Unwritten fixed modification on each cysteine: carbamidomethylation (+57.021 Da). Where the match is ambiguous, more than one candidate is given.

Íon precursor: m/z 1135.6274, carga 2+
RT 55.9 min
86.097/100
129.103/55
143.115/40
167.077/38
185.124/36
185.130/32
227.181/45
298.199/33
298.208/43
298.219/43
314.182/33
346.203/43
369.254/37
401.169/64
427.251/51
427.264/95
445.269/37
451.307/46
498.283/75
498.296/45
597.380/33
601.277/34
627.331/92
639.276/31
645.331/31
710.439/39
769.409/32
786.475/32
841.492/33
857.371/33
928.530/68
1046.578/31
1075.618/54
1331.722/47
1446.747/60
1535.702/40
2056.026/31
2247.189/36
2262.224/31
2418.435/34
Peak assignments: 346.203 y3 +AQK; 445.269 y4 +V; 786.475 y7 +LVE; 928.530 y9 +AA; 1075.618 y10 +F; 1331.722 y13 +ANA; 1446.747 y14 +D; 298.208 b3 +ILA; 427.251 b4 +E; 710.439 b7 +LAV; 427.264 y4-H2O; 86.097 immonium L/I
Potential peptides:
- ILAELAVNDANAFAALVEVAQK (prob. 0.90)
Mods: none; Precursor error: +3.7 ppm; Explained intensity: 37%; Backbone bonds with an ion: 10 of 21; Protein: Large ribosomal subunit protein bL20 (rplT, A0A2U8NV05); Organism: Streptomyces globisporus; Neutral mass: 2269.240 Da

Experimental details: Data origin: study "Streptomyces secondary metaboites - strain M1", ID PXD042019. Organism of origin: Streptomyces globisporus. Conditions of this sample: strain: M1 (rhizosphere isolate); material: mycelium (intracellular proteins); time: 3 days; extract: tryptic/Lys-C peptides of TCA-precipitated protein. Proteolysis was carried out with trypsin. Mass spectrometer used: TripleTOF 5600.